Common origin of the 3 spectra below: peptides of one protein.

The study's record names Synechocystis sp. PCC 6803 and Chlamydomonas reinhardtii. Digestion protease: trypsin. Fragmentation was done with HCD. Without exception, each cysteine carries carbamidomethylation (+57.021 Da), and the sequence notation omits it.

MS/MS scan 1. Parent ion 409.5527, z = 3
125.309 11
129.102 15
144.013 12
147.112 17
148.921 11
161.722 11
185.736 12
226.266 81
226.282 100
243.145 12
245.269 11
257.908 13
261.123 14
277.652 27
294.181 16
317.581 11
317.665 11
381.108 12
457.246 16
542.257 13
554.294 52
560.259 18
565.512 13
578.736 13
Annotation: 147.11 y1 +K | 294.18 y2 +F | 457.25 y3 +Y | 554.29 y4 +P | 277.65 y4²⁺ | 243.15 b2 +NK | 560.26 b5 +ETS | 129.10 y1-H2O | 542.26 b5-H2O
Call: NKETSLPYFK
Probability correct: 99%
Runners-up: none

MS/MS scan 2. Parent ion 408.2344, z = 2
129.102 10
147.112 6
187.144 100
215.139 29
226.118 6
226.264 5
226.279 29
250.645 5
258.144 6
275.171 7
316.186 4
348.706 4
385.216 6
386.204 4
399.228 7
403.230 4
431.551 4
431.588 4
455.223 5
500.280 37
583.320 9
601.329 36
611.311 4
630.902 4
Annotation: 147.11 y1 +K | 275.17 y2 +Q | 403.23 y3 +Q | 500.28 y4 +P | 250.65 y4²⁺ | 601.33 y5 +T | 215.14 b2 +TL | 316.19 b3 +T | 129.10 y1-H2O | 258.14 y2-NH3 | 385.22 y3-H2O | 386.20 y3-NH3 | 583.32 y5-H2O | 348.71 y6-H2O²⁺ | 187.14 a2 | 399.23 precursor-H2O²⁺ | 226.12 PQ internal | 455.22 TPQQ internal
Call: TLTPQQK
Probability correct: 99%
Runners-up: none

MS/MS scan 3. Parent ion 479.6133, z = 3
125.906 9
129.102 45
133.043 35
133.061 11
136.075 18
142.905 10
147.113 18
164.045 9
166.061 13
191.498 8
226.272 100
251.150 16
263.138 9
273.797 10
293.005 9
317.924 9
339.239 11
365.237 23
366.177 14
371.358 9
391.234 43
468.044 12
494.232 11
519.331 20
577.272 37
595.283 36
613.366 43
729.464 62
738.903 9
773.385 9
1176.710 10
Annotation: 147.11 y1 +K | 391.23 y3 +PF | 519.33 y4 +K | 729.46 y6 +PL | 365.24 y6²⁺ | 251.15 b2 +IH | 366.18 b3 +D | 494.23 b4 +Q | 595.28 b5 +T | 129.10 y1-H2O | 577.27 b5-H2O | 339.24 PLK internal
Call: IHDQTLPLKPFK
Probability correct: 99%
Runners-up: none

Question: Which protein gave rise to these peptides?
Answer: DNA-directed RNA polymerase subunit beta C-terminal section (rpoB2, Q8HTL7, Chlamydomonas reinhardtii).

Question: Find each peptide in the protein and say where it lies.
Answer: IHDQTLPLKPFK (37-48), TLTPQQK (239-245), NKETSLPYFK (569-578).

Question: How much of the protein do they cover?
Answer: Residues covered: 29; residues in the protein: 626; coverage: 5%.